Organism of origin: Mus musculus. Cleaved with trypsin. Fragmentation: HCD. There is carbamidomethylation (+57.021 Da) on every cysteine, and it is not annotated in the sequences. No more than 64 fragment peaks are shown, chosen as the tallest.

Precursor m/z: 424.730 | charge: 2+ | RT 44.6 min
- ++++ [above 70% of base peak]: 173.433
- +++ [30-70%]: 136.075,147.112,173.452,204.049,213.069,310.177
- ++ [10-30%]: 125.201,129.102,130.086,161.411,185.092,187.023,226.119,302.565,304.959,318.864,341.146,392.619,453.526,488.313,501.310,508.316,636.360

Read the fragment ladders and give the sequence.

The neutral mass of the precursor (m/z 424.730, 2+) is 847.445 Da.

y ladder (C-terminus first), start = water + proton (19.018):
y1 147.112: +128.094 = K
y2 310.177: +163.065 = Y
y4 508.316: +198.139 = maybe V + V
y5 636.360: +128.044 = Q
Intact peptide (MH+) less the final y ion: 212.09 = a mass that would fit D + P

Together the steps give [212.09]Q[198.139]YK, with each open stretch written as its mass.

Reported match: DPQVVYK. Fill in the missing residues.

212.09 = DP (calculated 212.080)
198.139 = VV (calculated 198.137)
The whole peptide comes to 847.444 Da, against 847.445 measured.

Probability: 90%
What each peak is: 129.102: y1-H2O, 130.086: y1-NH3, 136.075: immonium Y, 147.112: y1, 185.092: a2, 310.177: y2, 341.146: b3, 508.316: y4, 636.360: y5